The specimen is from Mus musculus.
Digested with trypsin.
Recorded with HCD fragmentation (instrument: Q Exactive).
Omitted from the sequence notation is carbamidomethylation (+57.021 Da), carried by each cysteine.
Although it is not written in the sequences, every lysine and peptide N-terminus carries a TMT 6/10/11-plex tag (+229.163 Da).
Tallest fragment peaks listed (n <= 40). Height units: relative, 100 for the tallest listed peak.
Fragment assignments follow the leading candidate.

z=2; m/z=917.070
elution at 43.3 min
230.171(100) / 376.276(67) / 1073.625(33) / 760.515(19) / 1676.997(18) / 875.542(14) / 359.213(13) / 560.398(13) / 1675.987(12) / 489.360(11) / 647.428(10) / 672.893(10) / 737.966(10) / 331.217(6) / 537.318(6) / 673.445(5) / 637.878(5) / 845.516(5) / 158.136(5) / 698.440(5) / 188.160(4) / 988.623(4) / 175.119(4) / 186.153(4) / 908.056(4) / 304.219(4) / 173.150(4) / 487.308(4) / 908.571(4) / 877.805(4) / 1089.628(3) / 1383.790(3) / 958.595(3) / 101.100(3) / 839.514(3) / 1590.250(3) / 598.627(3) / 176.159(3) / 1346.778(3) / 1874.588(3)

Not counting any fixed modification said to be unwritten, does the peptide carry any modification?
Nope.

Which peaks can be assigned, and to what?
| m/z | ion |
|---|---|
| 376.276 | y1 +K |
| 489.360 | y2 +I |
| 560.398 | y3 +A |
| 647.428 | y4 +S |
| 760.515 | y5 +L |
| 875.542 | y6 +D |
| 988.623 | y7 +I |
| 673.445 | y8(2+) +K |
| 737.966 | y9(2+) +E |
| 359.213 | b1 +E |
| 845.516 | b3 +EK |
| 958.595 | b4 +I |
| 1073.625 | b5 +D |
| 537.318 | b5(2+) |
| 672.893 | b8(2+) +LSA |
| 331.217 | a1 |
| 908.056 | precursor-18(2+) |
| 487.308 | EK internal |
| 230.171 | whole tag |

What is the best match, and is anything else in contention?
EEKIDLSAIK (99%)

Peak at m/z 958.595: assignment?
At m/z 958.595: b4, corresponding to the first 4 residues (EEKI), charge 1+.